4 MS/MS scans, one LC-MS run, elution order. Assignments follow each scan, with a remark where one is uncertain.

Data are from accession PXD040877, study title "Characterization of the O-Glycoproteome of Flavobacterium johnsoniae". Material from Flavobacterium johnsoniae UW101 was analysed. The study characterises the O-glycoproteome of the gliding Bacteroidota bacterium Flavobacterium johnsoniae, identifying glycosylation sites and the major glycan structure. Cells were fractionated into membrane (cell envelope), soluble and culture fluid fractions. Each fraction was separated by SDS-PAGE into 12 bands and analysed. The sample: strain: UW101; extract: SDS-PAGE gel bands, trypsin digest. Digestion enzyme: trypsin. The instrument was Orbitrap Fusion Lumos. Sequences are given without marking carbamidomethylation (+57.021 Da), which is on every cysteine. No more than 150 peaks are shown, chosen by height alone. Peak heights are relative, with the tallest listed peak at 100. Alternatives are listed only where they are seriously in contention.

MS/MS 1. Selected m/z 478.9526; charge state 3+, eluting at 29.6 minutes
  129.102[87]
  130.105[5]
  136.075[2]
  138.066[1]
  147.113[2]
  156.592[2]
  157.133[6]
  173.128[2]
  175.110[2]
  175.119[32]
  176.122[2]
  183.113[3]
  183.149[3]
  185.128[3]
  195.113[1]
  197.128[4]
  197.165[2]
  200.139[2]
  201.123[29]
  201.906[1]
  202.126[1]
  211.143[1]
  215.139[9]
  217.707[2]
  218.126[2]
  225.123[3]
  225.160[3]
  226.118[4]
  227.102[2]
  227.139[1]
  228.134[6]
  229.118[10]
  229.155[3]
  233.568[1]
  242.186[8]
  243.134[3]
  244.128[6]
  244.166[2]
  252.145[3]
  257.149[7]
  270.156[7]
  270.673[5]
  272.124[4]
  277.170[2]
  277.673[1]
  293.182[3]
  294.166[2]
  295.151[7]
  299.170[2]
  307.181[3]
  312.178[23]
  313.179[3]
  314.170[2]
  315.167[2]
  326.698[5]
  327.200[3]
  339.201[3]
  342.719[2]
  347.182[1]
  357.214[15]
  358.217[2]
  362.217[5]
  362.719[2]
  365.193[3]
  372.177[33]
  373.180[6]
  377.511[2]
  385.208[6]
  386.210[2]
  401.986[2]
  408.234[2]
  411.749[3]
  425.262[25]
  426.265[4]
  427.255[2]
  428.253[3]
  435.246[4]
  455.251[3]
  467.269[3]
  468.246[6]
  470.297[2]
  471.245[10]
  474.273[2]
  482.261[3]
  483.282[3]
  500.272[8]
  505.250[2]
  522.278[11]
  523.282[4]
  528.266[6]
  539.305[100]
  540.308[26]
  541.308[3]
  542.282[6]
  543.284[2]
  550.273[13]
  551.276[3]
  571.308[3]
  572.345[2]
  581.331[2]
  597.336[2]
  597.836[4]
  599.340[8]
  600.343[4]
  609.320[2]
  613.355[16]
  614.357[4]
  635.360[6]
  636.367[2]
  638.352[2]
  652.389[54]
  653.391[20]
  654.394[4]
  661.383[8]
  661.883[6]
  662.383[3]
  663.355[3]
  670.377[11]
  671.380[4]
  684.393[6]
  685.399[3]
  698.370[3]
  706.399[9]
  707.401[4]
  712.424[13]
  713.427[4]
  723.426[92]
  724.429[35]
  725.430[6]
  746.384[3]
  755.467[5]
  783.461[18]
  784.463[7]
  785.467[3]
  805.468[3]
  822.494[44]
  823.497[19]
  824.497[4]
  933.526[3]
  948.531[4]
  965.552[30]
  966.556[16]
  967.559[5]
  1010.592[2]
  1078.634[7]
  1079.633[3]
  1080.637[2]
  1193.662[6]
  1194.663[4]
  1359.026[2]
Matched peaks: none made
Likeliest peptide: unassigned

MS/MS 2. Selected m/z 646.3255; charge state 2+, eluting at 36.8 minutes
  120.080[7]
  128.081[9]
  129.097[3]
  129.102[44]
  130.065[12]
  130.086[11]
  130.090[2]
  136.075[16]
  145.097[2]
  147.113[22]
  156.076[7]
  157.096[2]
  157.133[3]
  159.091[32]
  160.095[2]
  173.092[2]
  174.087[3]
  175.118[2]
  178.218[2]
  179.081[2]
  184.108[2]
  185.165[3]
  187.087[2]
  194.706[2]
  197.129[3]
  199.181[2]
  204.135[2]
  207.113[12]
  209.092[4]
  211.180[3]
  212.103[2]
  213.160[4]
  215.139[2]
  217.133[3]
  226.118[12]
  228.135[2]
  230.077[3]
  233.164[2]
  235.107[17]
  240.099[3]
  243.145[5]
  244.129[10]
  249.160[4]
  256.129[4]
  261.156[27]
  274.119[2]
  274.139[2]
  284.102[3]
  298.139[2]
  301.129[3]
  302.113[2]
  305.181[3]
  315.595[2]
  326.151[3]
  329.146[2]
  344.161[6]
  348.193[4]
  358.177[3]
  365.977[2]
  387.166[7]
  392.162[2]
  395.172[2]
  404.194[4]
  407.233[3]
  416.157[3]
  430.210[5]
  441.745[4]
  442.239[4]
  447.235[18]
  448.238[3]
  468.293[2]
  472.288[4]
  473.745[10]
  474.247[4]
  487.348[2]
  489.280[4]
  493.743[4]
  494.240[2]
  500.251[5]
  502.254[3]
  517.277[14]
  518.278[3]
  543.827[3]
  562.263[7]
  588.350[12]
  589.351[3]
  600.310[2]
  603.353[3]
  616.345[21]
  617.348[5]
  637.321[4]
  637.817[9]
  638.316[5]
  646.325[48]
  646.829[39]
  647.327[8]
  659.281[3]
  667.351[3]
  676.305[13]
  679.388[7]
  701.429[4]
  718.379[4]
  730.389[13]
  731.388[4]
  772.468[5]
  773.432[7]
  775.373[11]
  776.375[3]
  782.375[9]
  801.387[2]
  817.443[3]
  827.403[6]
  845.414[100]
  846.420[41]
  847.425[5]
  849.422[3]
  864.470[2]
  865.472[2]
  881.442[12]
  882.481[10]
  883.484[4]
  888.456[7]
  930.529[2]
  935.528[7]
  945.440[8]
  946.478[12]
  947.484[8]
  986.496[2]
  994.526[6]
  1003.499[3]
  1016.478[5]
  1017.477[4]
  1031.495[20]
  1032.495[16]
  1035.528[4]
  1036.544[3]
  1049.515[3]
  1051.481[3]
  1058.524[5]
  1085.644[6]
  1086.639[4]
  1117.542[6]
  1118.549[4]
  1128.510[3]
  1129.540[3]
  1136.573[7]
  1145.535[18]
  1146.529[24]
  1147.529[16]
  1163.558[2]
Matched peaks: y1 +K = 147.113 | y2 +N = 261.156 | y3 +W = 447.235 | y4 +D = 562.263 | b6 = 730.389 | b7 +D = 845.414 | b8 +W = 1031.495 | b9 +N = 1145.535 | y1-H2O = 129.102 | y1-NH3 = 130.086 | y2-H2O = 243.145 | y2-NH3 = 244.129 | y3-NH3 = 430.210 | b7-H2O = 827.403 | b9-NH3 = 1128.510 | a2 = 235.107 | a8 = 1003.499 | a9 = 1117.542 | precursor-H2O++ = 637.321 | precursor-NH3++ = 637.817 | precursor++ = 646.325 | int(DWN) = 416.157 | int(RTLP) = 468.293 | imm F = 120.080 | imm W = 159.091 | imm W isotope = 160.095 | y3 isotope = 448.238 | precursor-NH3++ isotope = 638.316 | precursor++ isotope = 646.829 | precursor++ 2nd isotope = 647.327 | b6 isotope = 731.388 | b7 isotope = 846.420 | b7 2nd isotope = 847.425 | b8 isotope = 1032.495 | a9 isotope = 1118.549 | b9 isotope = 1146.529 | b9 2nd isotope = 1147.529
Likeliest peptide: FDRTLPDWNK
Confidence: favoured

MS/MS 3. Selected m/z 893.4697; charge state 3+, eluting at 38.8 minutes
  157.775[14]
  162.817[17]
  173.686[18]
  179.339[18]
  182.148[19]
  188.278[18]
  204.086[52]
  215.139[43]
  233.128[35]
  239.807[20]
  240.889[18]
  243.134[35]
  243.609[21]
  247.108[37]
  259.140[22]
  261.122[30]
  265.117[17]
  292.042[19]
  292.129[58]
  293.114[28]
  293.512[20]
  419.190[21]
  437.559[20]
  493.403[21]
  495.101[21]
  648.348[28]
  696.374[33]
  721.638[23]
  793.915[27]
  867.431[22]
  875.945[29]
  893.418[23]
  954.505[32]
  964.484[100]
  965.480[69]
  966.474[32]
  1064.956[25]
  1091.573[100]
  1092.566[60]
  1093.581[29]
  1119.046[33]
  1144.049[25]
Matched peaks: none made
Likeliest peptide: not identified

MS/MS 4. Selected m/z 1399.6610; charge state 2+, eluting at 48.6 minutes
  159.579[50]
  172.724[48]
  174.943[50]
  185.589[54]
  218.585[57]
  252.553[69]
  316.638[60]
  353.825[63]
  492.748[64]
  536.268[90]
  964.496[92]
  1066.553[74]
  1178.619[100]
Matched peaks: y5 = 536.268 | y9 = 964.496 | y11 +LT = 1178.619
Likeliest peptide: NTELNTFYCYSNLLTSIDISSNTK
Confidence: uncertain